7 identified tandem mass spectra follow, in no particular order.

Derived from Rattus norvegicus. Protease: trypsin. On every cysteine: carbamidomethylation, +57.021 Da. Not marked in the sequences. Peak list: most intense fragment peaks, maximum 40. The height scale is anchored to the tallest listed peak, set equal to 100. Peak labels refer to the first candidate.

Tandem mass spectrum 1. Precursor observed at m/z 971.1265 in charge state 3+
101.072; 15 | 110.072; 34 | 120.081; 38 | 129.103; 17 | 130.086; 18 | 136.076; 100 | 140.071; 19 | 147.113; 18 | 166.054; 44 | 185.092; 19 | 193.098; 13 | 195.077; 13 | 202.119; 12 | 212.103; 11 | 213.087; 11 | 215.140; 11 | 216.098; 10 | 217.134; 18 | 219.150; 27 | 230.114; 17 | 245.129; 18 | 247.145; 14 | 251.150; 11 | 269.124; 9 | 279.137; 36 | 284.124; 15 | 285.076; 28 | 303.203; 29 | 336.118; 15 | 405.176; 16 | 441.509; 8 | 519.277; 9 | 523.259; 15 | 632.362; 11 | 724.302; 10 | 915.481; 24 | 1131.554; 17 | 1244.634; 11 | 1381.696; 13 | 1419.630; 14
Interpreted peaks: y1 +K 147.11; y3 +GV 303.20; y5 +TD 519.28; y6 +I 632.36; y9 +PAD 915.48; y11 +SE 1131.55; y12 +L 1244.63; y13 +H 1381.70; b2 +QT 230.11; y1-18 129.10; y1-17 130.09; b2-18 212.10; b2-17 213.09; b3-18 269.12; a1 101.07; a2 202.12; internal-IT 215.14; internal-LH 251.15; internal-PAD 284.12; internal-GYD 336.12; immonium H 110.07; immonium Y 136.08
Ranking:
1. QTGYDYSNDLM[+15.9949]LLHLSEPADITDGVK (90%)
Modifications: oxidation on M11
Formula: C126H195N31O46S
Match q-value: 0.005
Order taken from the database: Q1-T2, G3-L13, S16-E17, P18-D20, T22-D23, G24-V25

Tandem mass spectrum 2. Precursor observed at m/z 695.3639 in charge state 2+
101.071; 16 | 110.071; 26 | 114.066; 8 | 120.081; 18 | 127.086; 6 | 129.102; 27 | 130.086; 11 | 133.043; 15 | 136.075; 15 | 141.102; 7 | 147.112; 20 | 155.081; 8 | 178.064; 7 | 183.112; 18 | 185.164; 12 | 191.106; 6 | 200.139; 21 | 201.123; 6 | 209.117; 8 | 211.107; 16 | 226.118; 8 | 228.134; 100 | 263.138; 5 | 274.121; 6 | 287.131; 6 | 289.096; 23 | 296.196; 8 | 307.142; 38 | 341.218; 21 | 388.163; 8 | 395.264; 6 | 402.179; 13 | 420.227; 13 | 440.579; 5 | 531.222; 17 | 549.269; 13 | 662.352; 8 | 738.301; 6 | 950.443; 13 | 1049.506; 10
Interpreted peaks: y1 +K 147.11; y2 +C 307.14; y3 +I 420.23; y4 +E 549.27; y5 +I 662.35; y7 +CQ 950.44; y8 +V 1049.51; b2 +IN 228.13; b3 +L 341.22; y1-18 129.10; y1-17 130.09; b2-17 211.11; a2 200.14; internal-IC 274.12; internal-CQ 289.10; internal-VCQ 388.16; internal-CQI 402.18; internal-CQIE 531.22; immonium Q 101.07; immonium C(cam) 133.04
Ranking:
1. INLVCQIEICK (99%)
Modifications: only the fixed ones
Formula: C59H104N16O18S2
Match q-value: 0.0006
From protein: Leukemia inhibitory factor receptor (Lifr, O70535)
Protein's organism: Rattus norvegicus
Order taken from the database: I1-N2, C5-Q6

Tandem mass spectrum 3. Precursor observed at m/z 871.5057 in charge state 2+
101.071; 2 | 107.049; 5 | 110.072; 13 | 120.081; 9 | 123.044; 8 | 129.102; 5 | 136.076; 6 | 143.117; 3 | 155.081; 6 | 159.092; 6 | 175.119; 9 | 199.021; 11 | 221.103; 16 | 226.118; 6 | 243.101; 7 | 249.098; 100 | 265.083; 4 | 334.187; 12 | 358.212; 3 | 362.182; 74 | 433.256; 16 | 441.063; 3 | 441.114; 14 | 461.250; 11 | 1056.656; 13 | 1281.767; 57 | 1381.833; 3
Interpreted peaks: y1 +R 175.12; y9 1056.66; y12 +PGA 1281.77; b2 +[-17.0265]-QH 249.10; b3 +L 362.18; b4 +V 461.25; a2 221.10; a3 334.19; a4 433.26; internal-PG 155.08; internal-PGA 226.12; internal-PFL 358.21; immonium Q 101.07; immonium H 110.07; immonium F 120.08
Ranking:
1. [-17.0265]-QHLVPGAPFLLQALVR (90%)
Modifications: cyclisation to pyroglutamate on the N-terminus
Formula: C83H132N22O19
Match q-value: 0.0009
Order taken from the database: Q1-H2, P5-A7, P8-V15

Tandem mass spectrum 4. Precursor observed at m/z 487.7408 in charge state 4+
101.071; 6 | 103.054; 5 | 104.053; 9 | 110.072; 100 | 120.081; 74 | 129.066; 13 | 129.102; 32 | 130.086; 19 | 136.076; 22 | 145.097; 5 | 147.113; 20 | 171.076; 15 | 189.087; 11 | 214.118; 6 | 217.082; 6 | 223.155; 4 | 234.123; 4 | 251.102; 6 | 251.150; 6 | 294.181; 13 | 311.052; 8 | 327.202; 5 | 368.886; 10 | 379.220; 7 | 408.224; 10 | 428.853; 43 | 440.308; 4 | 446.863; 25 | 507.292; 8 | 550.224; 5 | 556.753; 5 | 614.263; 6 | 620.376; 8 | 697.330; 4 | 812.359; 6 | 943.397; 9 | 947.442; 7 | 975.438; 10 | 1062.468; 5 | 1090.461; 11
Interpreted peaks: y1 +K 147.11; y2 +F 294.18; y3 +N 408.22; y4 +V 507.29; y5 +L 620.38; y6^2 +H 379.22; b2 +TD 217.08; y1-18 129.10; y1-17 130.09; a2 189.09; internal-VN 214.12; internal-HL-28 223.16; internal-HL 251.15; internal-LVN 327.20; internal-DYDR 550.22; immonium M 104.05; immonium H 110.07; immonium F 120.08; immonium Y 136.08
Ranking:
1. TDYDRYVMFHLVNFK (99%)
Modifications: none
Formula: C91H130N22O24S
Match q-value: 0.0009
Order taken from the database: T1-D2, Y3-F9

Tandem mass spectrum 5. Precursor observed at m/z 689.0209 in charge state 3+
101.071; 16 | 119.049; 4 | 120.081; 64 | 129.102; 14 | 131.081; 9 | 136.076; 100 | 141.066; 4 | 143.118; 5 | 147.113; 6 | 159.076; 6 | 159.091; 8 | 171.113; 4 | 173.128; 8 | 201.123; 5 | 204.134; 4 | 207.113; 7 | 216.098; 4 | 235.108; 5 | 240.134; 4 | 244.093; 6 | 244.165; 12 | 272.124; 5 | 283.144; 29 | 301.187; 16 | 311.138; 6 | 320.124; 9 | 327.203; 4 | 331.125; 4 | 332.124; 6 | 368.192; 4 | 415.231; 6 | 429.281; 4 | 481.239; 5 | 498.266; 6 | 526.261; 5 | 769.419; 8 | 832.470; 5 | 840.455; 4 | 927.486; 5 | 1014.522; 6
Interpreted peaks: y1 +K 147.11; y2 +G 204.13; y3 +P 301.19; y4 +K 429.28; y7 +FQQ 832.47; b2 +AS 159.08; y1-18 129.10; b2-18 141.07; a2 131.08; internal-GI-28 143.12; internal-GI 171.11; internal-SQ 216.10; internal-QD 244.09; internal-DVG 272.12; internal-SQD 331.13; immonium Q 101.07; immonium F 120.08; immonium Y 136.08; immonium W 159.09
Ranking:
1. ASQDVGIYVNWFQQKPGK (90%)
Modifications: none
Formula: C95H141N25O27
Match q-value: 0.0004
Order taken from the database: A1-S2, Q3-W11, F12-Q14

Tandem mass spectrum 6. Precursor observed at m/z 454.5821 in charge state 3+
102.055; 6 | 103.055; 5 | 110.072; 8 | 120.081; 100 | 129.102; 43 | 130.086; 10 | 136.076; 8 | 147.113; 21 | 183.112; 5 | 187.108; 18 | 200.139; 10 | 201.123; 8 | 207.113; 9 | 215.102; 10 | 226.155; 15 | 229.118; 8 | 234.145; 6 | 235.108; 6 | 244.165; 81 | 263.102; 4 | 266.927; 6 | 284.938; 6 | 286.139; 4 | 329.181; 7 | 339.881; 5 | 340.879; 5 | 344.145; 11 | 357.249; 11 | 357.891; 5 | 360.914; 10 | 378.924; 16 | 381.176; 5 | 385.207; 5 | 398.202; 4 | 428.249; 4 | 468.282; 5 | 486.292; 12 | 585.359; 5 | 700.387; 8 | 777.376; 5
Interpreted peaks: y1 +K 147.11; y2 +P 244.17; y3 +L 357.25; y4 +E 486.29; y5 +V 585.36; y6 +D 700.39; b2 +AK 200.14; b3 +E 329.18; b4 +V 428.25; b7 +SFD 777.38; y1-18 129.10; y1-17 130.09; y2-18 226.16; y4-18 468.28; b2-17 183.11; internal-VS 187.11; internal-EV-28 201.12; internal-SF-28 207.11; internal-DV 215.10; internal-EV 229.12; internal-SF 235.11; internal-FD 263.10; internal-DVE 344.15; immonium E 102.06; immonium F 120.08
Ranking:
1. AKEVSFDVELPK (99%)
Modifications: none
Formula: C62H100N14O20
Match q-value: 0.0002
From protein: Inter-alpha-trypsin inhibitor heavy chain H3 (Itih3, Q63416)
Protein's organism: Rattus norvegicus
Order taken from the database: A1-K2, S5-F6

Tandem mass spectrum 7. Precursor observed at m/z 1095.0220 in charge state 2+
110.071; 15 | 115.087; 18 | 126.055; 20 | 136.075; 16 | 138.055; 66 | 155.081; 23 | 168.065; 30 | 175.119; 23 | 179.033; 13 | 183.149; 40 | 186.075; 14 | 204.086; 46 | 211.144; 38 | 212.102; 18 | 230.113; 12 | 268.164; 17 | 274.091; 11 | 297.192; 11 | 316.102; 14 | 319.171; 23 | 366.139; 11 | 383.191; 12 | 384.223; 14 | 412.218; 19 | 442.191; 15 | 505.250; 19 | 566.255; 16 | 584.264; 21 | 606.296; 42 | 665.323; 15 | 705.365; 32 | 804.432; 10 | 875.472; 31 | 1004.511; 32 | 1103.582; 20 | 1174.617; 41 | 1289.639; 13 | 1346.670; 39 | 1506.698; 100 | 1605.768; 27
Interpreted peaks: y1 +R 175.12; y3 +GS 319.17; y4 +W 505.25; y5 +T 606.30; y6 +V 705.37; y7 +V 804.43; y8 +A 875.47; y9 +E 1004.51; y10 +V 1103.58; y11 +A 1174.62; y12 +D 1289.64; y13 +G 1346.67; y14 +C 1506.70; y15 +V 1605.77; b7 584.26; b7-18 566.26; b8-18 665.32; internal-GP 155.08; internal-PL-28 183.15; internal-PL 211.14; internal-GGP 212.10; internal-GPL 268.16
Ranking:
1. GDSGGPLVCGDAVEAVVTWGSR (99%)
Modifications: only the fixed ones
Formula: C92H145N27O33S
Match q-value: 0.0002
From protein: Complement factor D (Cfd, P32038)
Protein's organism: Rattus norvegicus
Order taken from the database: G1-L7, G20-S21